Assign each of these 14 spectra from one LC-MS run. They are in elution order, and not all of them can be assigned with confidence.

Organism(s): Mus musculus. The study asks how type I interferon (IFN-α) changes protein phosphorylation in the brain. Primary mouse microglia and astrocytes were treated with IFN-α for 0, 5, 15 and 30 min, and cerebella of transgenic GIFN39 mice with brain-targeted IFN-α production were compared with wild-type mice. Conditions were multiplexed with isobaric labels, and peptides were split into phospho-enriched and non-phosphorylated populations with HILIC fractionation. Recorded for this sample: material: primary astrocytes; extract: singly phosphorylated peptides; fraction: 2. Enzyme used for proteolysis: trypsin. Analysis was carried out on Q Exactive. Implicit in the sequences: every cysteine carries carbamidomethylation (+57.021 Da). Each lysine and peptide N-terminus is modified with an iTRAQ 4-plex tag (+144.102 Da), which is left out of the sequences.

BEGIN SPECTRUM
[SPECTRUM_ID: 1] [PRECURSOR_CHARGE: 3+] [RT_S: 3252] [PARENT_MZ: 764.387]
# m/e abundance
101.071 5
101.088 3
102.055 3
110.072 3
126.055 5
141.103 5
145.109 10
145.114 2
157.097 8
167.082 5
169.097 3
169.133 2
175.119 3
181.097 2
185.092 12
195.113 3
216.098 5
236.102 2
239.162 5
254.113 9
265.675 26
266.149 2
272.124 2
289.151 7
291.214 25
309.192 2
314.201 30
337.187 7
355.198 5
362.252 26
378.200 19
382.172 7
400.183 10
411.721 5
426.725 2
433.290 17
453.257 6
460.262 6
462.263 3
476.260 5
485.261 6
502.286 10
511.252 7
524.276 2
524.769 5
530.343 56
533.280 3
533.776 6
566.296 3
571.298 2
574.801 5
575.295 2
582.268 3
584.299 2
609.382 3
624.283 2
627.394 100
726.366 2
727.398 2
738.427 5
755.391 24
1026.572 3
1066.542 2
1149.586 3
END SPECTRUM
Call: NSRPSS[Phospho]PVNTPSSQPPAAK picked at isotope +1
P(correct): 65%
Close rivals: NSRPS[Phospho]SPVN[Deamidated]TPSSQPPAAK, 20%; NSRPS[Phospho]SPVNTPSSQPPAAK picked at isotope +1, 10%
Taxon: Mus musculus
Peak labels (best match): 101.071 imm Q | 141.103 int. PA-CO | 145.109 cleaved tag | 157.097 int. PS-CO | 167.082 int. PS-H2O | 169.097 int. PA | 185.092 int. PS | 195.113 int. PP | 216.098 int. NT | 254.113 int. PSS-H2O | 265.675 y4++ | 266.149 int. PPA | 272.124 int. PSS | 291.214 y1+ | 314.201 y5++ | 337.187 int. PPAA | 362.252 y2+ | 378.200 b6-H3PO4++ | 400.183 int. NTPS | 426.725 b7-H3PO4++ | 433.290 y3+ | 476.260 b8-H3PO4++ | 485.261 b3-NH3+ | 502.286 b3+ | 530.343 y4+ | 533.280 b9-H3PO4++ | 582.268 b9++ | 624.283 b10-NH3++ | 627.394 y5+ | 738.427 y6-NH3+ | 755.391 b6-H3PO4+ | 1026.572 y9+

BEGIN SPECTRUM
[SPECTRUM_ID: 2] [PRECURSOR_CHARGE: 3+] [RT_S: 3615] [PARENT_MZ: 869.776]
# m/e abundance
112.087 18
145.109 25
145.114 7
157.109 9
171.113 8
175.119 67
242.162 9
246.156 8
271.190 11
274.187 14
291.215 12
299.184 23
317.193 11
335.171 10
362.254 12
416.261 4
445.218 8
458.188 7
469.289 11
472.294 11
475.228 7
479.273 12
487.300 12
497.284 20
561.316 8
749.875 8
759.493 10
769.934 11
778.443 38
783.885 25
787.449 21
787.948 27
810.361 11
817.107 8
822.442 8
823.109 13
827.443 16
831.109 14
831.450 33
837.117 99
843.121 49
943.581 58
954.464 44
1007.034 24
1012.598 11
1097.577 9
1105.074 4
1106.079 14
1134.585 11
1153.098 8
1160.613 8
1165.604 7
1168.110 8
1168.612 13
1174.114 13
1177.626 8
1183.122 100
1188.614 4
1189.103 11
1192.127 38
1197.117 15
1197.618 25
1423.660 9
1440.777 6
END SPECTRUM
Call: PGPTPSGTN[Deamidated]VGS[Phospho]SGRSPSKAVAAR
P(correct): 90%
Taxon: Mus musculus
Peak labels: 112.087 imm R-NH3 | 145.109 cleaved tag | 157.109 y1-H2O+ | 171.113 int. AV | 175.119 y1+ | 242.162 b1+ | 246.156 y2+ | 271.190 a2+ | 299.184 b2+ | 317.193 y3+ | 416.261 y4+ | 458.188 int. PSGTN[Deamidated] | 469.289 a4+ | 472.294 y8++ | 479.273 b4-H2O+ | 487.300 y5+ | 497.284 b4+ | 759.493 y6+ | 778.443 y15-H3PO4++ | 783.885 b16-H3PO4++ | 837.117 p-H3PO4+++ | 943.581 y8+ | 954.464 b9+ | 1007.034 y20-H3PO4++ | 1012.598 y9-H2O+ | 1106.079 y22-H3PO4++ | 1134.585 y23-H3PO4++ | 1168.110 b23-H3PO4++ | 1168.612 b23-H3PO4++ M+1

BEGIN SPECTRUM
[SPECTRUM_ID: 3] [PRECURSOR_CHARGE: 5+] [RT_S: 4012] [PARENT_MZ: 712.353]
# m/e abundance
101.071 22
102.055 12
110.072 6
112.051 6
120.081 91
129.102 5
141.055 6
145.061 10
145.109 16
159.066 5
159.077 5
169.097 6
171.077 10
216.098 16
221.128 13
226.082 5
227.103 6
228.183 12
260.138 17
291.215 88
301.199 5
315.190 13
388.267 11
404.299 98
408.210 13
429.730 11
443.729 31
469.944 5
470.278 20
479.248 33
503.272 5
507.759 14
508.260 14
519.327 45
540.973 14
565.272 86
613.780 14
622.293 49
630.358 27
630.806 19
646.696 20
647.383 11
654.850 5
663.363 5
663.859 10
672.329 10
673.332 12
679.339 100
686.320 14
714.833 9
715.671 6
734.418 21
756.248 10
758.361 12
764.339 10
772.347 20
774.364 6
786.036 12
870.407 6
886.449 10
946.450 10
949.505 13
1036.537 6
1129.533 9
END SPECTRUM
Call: DSRPSQAAGDNQGDEAKEQTFSGGTSQDIK picked at isotope +1
P(correct): 95%
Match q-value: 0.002
Taxon: Mus musculus
Peak labels: 101.071 imm Q | 102.055 imm E | 120.081 imm F | 145.061 int. SG | 145.109 cleaved tag | 159.077 int. GT | 216.098 int. SQ | 260.138 b1+ | 291.215 y1+ | 315.190 y4-H2O++ | 404.299 y2+ | 408.210 b6++ | 443.729 b7++ | 479.248 b8++ | 503.272 b3+ | 507.759 b9++ | 508.260 b9++ M+1 | 519.327 y3+ | 565.272 b10++ | 613.780 b11-NH3++ | 622.293 b11++ | 630.358 y4-NH3+ | 647.383 y4+ | 686.320 b12++ | 714.833 b13++ | 715.671 b18+++ | 734.418 y5+ | 758.361 b19+++ | 772.347 b14++ | 886.449 b7+ | 949.505 y8+ | 1036.537 y9+ | 1129.533 b10+

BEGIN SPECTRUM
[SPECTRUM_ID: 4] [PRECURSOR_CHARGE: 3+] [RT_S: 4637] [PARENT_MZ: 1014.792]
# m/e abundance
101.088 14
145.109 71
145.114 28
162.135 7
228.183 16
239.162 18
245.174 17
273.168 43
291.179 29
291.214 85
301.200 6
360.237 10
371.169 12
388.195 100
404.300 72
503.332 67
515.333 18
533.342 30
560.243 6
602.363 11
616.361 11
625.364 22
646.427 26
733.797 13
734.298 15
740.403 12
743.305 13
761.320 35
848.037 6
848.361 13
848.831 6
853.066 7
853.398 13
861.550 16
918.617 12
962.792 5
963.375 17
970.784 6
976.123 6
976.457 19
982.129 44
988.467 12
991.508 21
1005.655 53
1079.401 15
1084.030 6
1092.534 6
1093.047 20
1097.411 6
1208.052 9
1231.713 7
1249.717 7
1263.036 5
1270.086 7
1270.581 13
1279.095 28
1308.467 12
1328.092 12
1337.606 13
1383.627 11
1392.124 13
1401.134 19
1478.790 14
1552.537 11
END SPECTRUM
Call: QN[Deamidated]GS[Phospho]NDSDRYSDNDEDSKIELK
P(correct): 90%
Taxon: Mus musculus
Peak labels: 145.109 cleaved tag | 245.174 a1+ | 273.168 b1+ | 291.214 y1+ | 360.237 int. SK | 371.169 b2-NH3+ | 388.195 b2+ | 404.300 y2+ | 503.332 y6++ | 515.333 y3-H2O+ | 533.342 y3+ | 602.363 int. SKIE | 616.361 y8-H2O++ | 625.364 y8++ | 646.427 y4+ | 733.797 b12-H3PO4++ | 734.298 b12-H3PO4++ M+1 | 743.305 b6-H3PO4+ | 918.617 y5+ | 982.129 p-H3PO4+++ | 991.508 y14-H2O++ | 1005.655 y6+ | 1092.534 y16-H2O++ | 1231.713 y8-H2O+ | 1249.717 y8+ | 1279.095 y20-H3PO4++ | 1328.092 y20++ | 1478.790 y10+

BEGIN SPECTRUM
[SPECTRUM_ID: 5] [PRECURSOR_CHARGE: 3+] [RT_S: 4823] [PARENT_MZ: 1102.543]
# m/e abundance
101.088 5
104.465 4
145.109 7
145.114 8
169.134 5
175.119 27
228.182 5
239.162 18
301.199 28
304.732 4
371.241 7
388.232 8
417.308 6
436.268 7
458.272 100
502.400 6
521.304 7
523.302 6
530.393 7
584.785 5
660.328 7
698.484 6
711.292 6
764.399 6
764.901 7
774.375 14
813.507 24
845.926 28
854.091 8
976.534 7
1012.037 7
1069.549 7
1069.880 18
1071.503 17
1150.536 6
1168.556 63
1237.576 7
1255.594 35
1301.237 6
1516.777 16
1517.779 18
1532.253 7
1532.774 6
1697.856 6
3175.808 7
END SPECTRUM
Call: KLS[Phospho]VDNNTSATDYKSPPAENSDSPVR picked at isotope +1
P(correct): 98%
Taxon: Mus musculus
Peak labels: 145.109 cleaved tag | 175.119 y1+ | 371.241 y3+ | 417.308 b1+ | 436.268 int. YK | 458.272 y4+ | 502.400 a2+ | 521.304 b7-H3PO4++ | 523.302 int. YKS | 530.393 b2+ | 584.785 y11++ | 660.328 y6+ | 698.484 b4-H3PO4+ | 764.399 y13++ | 764.901 y13++ M+1 | 774.375 y7+ | 813.507 b5-H3PO4+ | 845.926 y14++ | 976.534 b14-H3PO4++ | 1069.549 p-H3PO4+++ | 1069.880 p-H3PO4+++ M+1 | 1071.503 y10+ | 1150.536 y11-H2O+ | 1168.556 y11+ | 1237.576 y12-H2O+ | 1255.594 y12+ | 1516.777 b12-H3PO4+ | 1517.779 b12-H3PO4+ M+1

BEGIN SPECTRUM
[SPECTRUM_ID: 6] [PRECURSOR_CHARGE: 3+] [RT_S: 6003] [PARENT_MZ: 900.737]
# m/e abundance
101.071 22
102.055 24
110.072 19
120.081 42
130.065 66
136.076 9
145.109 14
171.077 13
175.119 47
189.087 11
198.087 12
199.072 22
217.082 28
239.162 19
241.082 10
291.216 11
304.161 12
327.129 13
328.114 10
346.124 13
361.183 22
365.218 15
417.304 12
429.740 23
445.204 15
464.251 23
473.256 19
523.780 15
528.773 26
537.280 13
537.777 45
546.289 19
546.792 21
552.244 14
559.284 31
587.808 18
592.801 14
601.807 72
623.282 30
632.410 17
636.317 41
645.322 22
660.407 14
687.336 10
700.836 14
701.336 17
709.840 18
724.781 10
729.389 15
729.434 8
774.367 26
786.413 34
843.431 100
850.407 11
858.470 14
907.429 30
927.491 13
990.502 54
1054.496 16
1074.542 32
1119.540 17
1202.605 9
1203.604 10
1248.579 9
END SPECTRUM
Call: KGWS[Phospho]ESEQSEEFGGGIATM[Oxidation]ER picked at isotope +1
P(correct): 98%
Taxon: Mus musculus
Peak labels: 101.071 imm Q | 102.055 imm E | 120.081 imm F | 145.109 cleaved tag | 175.119 y1+ | 304.161 y2+ | 328.114 int. ESE-H2O | 346.124 int. ESE | 365.218 b4-H3PO4++ | 417.304 b1+ | 429.740 b5-H3PO4++ | 473.256 b6-H3PO4++ | 537.777 b7-H3PO4++ | 552.244 y4+ | 559.284 y5-CH4SO+ | 601.807 b8-H3PO4++ | 623.282 y5+ | 632.410 a3+ | 645.322 b9-H3PO4++ | 660.407 b3+ | 709.840 b10-H3PO4++ | 729.389 y7-CH4SO+ | 729.434 b4-H3PO4+ | 774.367 b11-H3PO4++ | 786.413 y8-CH4SO+ | 843.431 y9-CH4SO+ | 850.407 y8+ | 858.470 b5-H3PO4+ | 907.429 y9+ | 990.502 y10-CH4SO+ | 1054.496 y10+ | 1074.542 b7-H3PO4+ | 1119.540 y11-CH4SO+ | 1202.605 b8-H3PO4+ | 1203.604 b8-H3PO4+ M+1 | 1248.579 y12-CH4SO+

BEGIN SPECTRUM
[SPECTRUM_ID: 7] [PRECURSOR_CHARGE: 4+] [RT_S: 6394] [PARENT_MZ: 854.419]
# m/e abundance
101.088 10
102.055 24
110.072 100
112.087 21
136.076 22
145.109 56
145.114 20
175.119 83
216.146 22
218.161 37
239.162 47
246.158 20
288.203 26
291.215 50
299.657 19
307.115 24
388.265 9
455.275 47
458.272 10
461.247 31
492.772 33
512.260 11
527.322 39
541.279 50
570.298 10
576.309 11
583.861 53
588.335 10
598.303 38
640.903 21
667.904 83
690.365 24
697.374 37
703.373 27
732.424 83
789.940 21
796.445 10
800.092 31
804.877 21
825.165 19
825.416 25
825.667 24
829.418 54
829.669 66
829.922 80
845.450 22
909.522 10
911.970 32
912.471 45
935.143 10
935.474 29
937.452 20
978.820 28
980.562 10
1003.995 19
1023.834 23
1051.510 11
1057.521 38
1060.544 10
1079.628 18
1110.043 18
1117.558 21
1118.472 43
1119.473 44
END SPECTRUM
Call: THELRQGDNIS[Phospho]DDEDEVRVALVVHSGAAR picked at isotope +2
P(correct): 90%
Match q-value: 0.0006
Peak labels: 102.055 imm E | 110.072 imm H | 112.087 imm R-NH3 | 145.109 cleaved tag | 175.119 y1+ | 218.161 a1+ | 246.158 b1+ | 299.657 y6++ | 455.275 int. LRQG | 461.247 y5+ | 512.260 b3+ | 541.279 b8++ | 598.303 y6+ | 667.904 y13++ | 697.374 y7+ | 732.424 y14++ | 789.940 y15++ | 796.445 y8+ | 829.418 p-H3PO4++++ | 829.669 p-H3PO4++++ M+1 | 829.922 p-H3PO4++++ M+2 | 845.450 y16-H2O++ | 909.522 y9+ | 911.970 y17++ | 912.471 y17++ M+1 | 980.562 y10+ | 1003.995 y19-H3PO4++ | 1060.544 y20-H3PO4++ | 1079.628 y11+ | 1117.558 y21-H3PO4++

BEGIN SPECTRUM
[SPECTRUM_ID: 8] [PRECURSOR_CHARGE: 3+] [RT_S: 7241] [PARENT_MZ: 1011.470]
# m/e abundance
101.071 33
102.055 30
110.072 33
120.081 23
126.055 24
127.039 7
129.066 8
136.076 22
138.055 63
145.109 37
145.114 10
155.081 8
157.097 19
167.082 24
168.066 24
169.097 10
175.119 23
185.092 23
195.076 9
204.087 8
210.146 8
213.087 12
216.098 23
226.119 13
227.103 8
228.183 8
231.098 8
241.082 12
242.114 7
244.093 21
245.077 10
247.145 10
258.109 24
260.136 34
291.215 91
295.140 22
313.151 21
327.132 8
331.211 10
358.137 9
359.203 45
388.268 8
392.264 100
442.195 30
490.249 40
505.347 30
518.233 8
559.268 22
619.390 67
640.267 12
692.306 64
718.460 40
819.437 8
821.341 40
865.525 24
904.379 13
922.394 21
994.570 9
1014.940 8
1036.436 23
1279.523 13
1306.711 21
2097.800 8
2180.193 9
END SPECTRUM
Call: DVMSDETNNEETESPSQEFVNITK picked at isotope +1
P(correct): 99%
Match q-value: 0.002
Taxon: Mus musculus
Peak labels: 101.071 imm Q | 102.055 imm E | 120.081 imm F | 145.109 cleaved tag | 157.097 int. SP-CO | 167.082 int. SP-H2O | 185.092 int. SP | 213.087 int. ET-H2O | 216.098 int. TN | 231.098 int. ET | 244.093 int. NE | 245.077 int. DE | 247.145 int. FV | 258.109 int. QE | 260.136 b1+ | 291.215 y1+ | 295.140 int. PSQ-H2O | 313.151 int. PSQ | 331.211 a2+ | 358.137 int. NNE | 359.203 b2+ | 392.264 y2+ | 442.195 int. PSQE | 490.249 b3+ | 505.347 y3+ | 559.268 b4-H2O+ | 619.390 y4+ | 692.306 b5+ | 718.460 y5+ | 821.341 b6+ | 865.525 y6+ | 904.379 b7-H2O+ | 922.394 b7+ | 994.570 y7+ | 1036.436 b8+ | 1279.523 b10+ | 1306.711 y10+

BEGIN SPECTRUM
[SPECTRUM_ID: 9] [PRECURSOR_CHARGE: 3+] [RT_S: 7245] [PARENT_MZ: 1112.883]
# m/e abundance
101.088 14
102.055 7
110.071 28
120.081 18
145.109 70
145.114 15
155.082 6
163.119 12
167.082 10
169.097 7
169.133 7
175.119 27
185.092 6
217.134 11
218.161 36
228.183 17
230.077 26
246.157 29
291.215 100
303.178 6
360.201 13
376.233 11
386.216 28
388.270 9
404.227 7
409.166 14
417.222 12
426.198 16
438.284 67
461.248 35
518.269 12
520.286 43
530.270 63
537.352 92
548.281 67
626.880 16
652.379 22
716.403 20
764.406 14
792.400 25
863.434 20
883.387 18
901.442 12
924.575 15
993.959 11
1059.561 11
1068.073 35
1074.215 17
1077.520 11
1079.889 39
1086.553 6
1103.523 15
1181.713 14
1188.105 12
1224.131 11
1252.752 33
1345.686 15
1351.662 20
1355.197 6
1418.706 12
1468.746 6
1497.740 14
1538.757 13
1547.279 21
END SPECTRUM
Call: TGTGSPFAGNS[Phospho]PAREGEQDAGSLKDVFK picked at isotope +1
P(correct): 95%
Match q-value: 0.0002
Taxon: Mus musculus
Peak labels: 102.055 imm E | 120.081 imm F | 145.109 cleaved tag | 167.082 int. SP-H2O | 169.097 int. PA | 185.092 int. SP | 218.161 a1+ | 246.157 b1+ | 291.215 y1+ | 303.178 b2+ | 376.233 a3+ | 386.216 b3-H2O+ | 404.227 b3+ | 438.284 y2+ | 461.248 b4+ | 520.286 a5+ | 530.270 b5-H2O+ | 537.352 y3+ | 548.281 b5+ | 626.880 y9++ | 652.379 y4+ | 764.406 a7+ | 792.400 b7+ | 863.434 b8+ | 924.575 y5+ | 1059.561 y17-NH3++ | 1068.073 y17++ | 1079.889 p-H3PO4+++ | 1103.523 b11-H3PO4+ | 1181.713 y8+ | 1188.105 y20-H3PO4++ | 1252.752 y9+ | 1345.686 y23-H3PO4++

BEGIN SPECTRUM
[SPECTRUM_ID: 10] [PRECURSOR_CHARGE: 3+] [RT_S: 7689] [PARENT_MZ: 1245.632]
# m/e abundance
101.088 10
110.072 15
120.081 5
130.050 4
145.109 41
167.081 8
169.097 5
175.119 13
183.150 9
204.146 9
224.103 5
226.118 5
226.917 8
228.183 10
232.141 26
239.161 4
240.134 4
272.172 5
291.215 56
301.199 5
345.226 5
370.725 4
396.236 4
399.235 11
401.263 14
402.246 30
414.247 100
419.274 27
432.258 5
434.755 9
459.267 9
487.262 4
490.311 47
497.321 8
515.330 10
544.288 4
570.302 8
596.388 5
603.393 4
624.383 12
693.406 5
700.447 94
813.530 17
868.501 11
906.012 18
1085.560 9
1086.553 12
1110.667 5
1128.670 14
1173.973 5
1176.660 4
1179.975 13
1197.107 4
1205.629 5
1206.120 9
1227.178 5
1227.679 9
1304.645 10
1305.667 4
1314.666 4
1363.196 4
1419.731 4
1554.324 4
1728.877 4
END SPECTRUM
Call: SLS[Phospho]PLSGTTDTKAES[Phospho]PAGRVSDESVLPLAQK picked at isotope +1
P(correct): 85%
Close rivals: SLSPLS[Phospho]GTTDTKAES[Phospho]PAGRVSDESVLPLAQK picked at isotope +1, 5%; SLS[Phospho]PLSGTTDT[Phospho]KAESPAGRVSDESVLPLAQK picked at isotope +1, 5%
Taxon: Mus musculus
Peak labels (best match): 145.109 cleaved tag | 169.097 int. PA | 204.146 a1+ | 226.118 int. PAG | 232.141 b1+ | 291.215 y1+ | 345.226 b2+ | 401.263 y2-H2O+ | 402.246 y2-NH3+ | 414.247 b3-H3PO4+ | 419.274 y2+ | 490.311 y3+ | 603.393 y4+ | 624.383 b5-H3PO4+ | 700.447 y5+ | 813.530 y6+ | 906.012 y16++ | 1085.560 b10-H3PO4+ | 1110.667 y9-H2O+ | 1128.670 y9+ | 1176.660 y20-H3PO4++ | 1197.107 b21-H3PO4++ | 1227.178 y21-H3PO4++ | 1227.679 y21-H3PO4++ M+1

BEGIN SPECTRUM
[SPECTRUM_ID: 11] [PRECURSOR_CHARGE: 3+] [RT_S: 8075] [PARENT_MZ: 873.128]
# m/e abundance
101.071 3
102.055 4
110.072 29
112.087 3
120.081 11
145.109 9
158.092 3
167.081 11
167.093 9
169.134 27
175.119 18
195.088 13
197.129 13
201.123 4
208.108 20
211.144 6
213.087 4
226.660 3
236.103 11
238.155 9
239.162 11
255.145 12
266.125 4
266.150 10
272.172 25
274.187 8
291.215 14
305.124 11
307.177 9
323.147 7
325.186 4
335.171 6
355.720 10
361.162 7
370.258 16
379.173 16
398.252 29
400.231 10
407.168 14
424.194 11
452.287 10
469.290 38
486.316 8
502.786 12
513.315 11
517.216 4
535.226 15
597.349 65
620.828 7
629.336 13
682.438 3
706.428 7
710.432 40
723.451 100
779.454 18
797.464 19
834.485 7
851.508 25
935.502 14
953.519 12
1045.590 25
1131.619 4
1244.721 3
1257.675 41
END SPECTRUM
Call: GPVAQLSS[Phospho]SPVLPN[Deamidated]GHQPLLQPR
P(correct): 90%
Taxon: Mus musculus
Peak labels: 101.071 imm Q | 110.072 imm H | 112.087 imm R-NH3 | 145.109 cleaved tag | 158.092 y1-NH3+ | 167.093 int. GH-CO | 169.134 int. PV-CO | 175.119 y1+ | 195.088 int. GH | 197.129 int. PV | 201.123 int. LS | 211.144 int. LP | 213.087 int. PN[Deamidated] | 255.145 y2-NH3+ | 266.125 int. HQ | 272.172 y2+ | 323.147 int. GHQ | 370.258 a3+ | 398.252 b3+ | 400.231 y3+ | 407.168 int. PN[Deamidated]GH | 452.287 int. QPLL | 469.290 b4+ | 513.315 y4+ | 535.226 int. PN[Deamidated]GHQ | 597.349 b5+ | 620.828 y11-NH3++ | 629.336 y11++ | 682.438 a6+ | 706.428 y6-NH3+ | 710.432 b6+ | 723.451 y6+ | 779.454 b7-H2O+ | 797.464 b7+ | 834.485 y7-NH3+ | 851.508 y7+ | 953.519 b9-H3PO4+ | 1045.590 y9+ | 1257.675 y11+

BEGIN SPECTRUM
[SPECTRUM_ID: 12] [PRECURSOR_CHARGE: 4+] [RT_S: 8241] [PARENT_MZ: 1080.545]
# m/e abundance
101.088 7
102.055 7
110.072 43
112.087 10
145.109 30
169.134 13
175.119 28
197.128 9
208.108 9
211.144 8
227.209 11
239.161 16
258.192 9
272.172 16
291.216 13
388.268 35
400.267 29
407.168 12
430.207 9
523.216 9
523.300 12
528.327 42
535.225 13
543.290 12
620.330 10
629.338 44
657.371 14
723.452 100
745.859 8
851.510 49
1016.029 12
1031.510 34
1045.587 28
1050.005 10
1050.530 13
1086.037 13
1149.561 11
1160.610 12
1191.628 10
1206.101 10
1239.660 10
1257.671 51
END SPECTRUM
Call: LAAQESSEAEDVTVDRGPVAQLS[Phospho]SSPVLPN[Deamidated]GHQPLLQPR picked at isotope +1
P(correct): 90%
Taxon: Mus musculus
Peak labels: 102.055 imm E | 110.072 imm H | 112.087 imm R-NH3 | 145.109 cleaved tag | 169.134 int. PV-CO | 175.119 y1+ | 197.128 int. PV | 211.144 int. LP | 258.192 b1+ | 272.172 y2+ | 400.267 b3+ | 407.168 int. PN[Deamidated]GH | 523.300 y9++ | 528.327 b4+ | 535.225 int. PN[Deamidated]GHQ | 629.338 y11++ | 657.371 b5+ | 723.452 y6+ | 851.510 y7+ | 1031.510 b9+ | 1045.587 y9+ | 1149.561 b21++ | 1160.610 y10+ | 1206.101 b22++ | 1257.671 y11+

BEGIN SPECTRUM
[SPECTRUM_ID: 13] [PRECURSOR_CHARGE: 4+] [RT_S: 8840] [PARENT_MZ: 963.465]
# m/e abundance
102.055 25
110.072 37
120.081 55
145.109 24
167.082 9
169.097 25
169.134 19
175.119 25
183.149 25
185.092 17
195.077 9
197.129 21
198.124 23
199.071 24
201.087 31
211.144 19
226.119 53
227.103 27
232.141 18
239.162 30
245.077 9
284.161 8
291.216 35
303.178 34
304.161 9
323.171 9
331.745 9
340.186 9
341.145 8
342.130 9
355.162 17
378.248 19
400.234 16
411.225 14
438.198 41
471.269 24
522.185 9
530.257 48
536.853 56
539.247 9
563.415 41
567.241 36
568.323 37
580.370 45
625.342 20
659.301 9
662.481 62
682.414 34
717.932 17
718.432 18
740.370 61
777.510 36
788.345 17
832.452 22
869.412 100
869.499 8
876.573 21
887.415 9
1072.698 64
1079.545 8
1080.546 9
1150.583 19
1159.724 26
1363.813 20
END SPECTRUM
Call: SAPPAGDEPLAETES[Phospho]ES[Phospho]EAELAGFSPVVDVKK picked at isotope +2
P(correct): 45%
Close rivals: SAPPAGDEPLAET[Phospho]ESES[Phospho]EAELAGFSPVVDVKK picked at isotope +2, 25%; SAPPAGDEPLAET[Phospho]ES[Phospho]ESEAELAGFSPVVDVKK picked at isotope +2, 25%
Taxon: Mus musculus
Peak labels (best match): 102.055 imm E | 120.081 imm F | 145.109 cleaved tag | 167.082 int. SP-H2O | 169.097 int. AP | 169.134 int. PV-CO | 183.149 int. PL-CO | 185.092 int. SP | 197.129 int. PV | 201.087 int. AE | 211.144 int. PL | 226.119 int. PAG | 227.103 int. EP | 232.141 b1+ | 245.077 int. DE | 284.161 int. SPV | 291.216 y1+ | 303.178 b2+ | 323.171 int. PPAG | 331.745 y3++ | 340.186 int. EPL | 341.145 int. PAGD | 342.130 int. DEP | 400.234 b3+ | 411.225 int. EPLA | 438.198 int. PPAGD | 536.853 y7++ | 563.415 y2+ | 567.241 int. PPAGDE | 568.323 b5+ | 580.370 y8++ | 625.342 b6+ | 662.481 y3+ | 682.414 y10++ | 717.932 y11++ | 718.432 y11++ M+1 | 740.370 b7+ | 777.510 y4+ | 869.412 b8+ | 876.573 y5+ | 887.415 y30++++ | 1072.698 y7+ | 1079.545 b10+ | 1080.546 b10+ M+1 | 1150.583 b11+ | 1159.724 y8+ | 1363.813 y10+

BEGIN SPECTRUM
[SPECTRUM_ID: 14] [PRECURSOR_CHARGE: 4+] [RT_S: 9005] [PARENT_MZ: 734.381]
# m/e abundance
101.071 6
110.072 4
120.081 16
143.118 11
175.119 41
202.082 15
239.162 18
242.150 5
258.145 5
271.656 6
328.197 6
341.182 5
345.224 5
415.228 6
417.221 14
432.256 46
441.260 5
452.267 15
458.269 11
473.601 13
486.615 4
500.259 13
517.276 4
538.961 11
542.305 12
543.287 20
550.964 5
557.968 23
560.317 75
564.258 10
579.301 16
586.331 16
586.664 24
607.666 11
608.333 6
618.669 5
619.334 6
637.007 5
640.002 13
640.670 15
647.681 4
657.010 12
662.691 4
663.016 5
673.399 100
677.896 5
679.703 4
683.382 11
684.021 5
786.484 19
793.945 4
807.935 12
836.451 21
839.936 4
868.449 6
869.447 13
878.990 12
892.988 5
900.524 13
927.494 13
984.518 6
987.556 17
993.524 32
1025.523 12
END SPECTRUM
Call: GSQM[Oxidation]PLKRFS[Phospho]MEGISNILQSGIR picked at isotope +1
P(correct): 95%
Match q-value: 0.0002
Taxon: Mus musculus
Peak labels: 101.071 imm Q | 120.081 imm F | 175.119 y1+ | 202.082 int. SN | 242.150 int. LQ | 258.145 int. GIS | 271.656 y5-H2O++ | 328.197 y3-NH3+ | 345.224 y3+ | 415.228 y4-NH3+ | 417.221 b3+ | 432.256 y4+ | 500.259 b4-CH4SO+ | 542.305 y5-H2O+ | 543.287 y5-NH3+ | 560.317 y5+ | 564.258 b4+ | 673.399 y6+ | 786.484 y7+ | 839.936 b12-H3PO4++ | 868.449 b13-H3PO4++ | 900.524 y8+ | 987.556 y9+ | 1025.523 b16-H3PO4++